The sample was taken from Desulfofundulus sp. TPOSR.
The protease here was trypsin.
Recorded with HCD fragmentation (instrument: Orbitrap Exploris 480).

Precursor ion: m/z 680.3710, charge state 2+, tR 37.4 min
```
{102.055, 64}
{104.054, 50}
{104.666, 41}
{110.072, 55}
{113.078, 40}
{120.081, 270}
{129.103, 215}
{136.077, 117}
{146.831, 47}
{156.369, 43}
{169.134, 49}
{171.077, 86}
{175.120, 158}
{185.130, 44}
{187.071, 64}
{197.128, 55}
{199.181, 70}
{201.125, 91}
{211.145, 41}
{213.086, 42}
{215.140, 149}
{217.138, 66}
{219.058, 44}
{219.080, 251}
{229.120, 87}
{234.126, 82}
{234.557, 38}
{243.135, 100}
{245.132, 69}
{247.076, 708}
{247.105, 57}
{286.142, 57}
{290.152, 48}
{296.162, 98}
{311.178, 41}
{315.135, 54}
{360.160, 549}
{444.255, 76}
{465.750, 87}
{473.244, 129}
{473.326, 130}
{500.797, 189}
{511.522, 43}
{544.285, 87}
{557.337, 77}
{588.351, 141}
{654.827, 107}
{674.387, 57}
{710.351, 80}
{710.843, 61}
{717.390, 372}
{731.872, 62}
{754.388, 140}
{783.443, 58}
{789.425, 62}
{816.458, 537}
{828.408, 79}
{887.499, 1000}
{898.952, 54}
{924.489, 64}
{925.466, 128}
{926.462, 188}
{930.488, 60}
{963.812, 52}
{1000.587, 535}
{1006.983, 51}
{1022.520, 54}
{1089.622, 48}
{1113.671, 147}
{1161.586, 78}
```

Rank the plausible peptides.
DMLLAVEDIGKR
Confidence: 99%

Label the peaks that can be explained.
175.120 -> y1, 473.326 -> y4, 588.351 -> y5, 717.390 -> y6, 816.458 -> y7, 887.499 -> y8, 444.255 -> y8++, 1000.587 -> y9, 500.797 -> y9++, 1113.671 -> y10, 557.337 -> y10++, 247.076 -> b2, 360.160 -> b3, 473.244 -> b4, 544.285 -> b5, 754.388 -> b7-H2O, 219.080 -> a2, 185.130 -> LA internal, 201.125 -> VE-CO internal, 217.138 -> ML-CO internal, 229.120 -> VE internal, 245.132 -> ML internal, 286.142 -> DIG internal, 102.055 -> imm. E, 104.054 -> imm. M

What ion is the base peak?
m/z 887.499 corresponds to y8, i.e. the last 8 residues (AVEDIGKR), charge 1+.

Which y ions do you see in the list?
y1, y4, y5, y6, y7, y8, y9 and y10.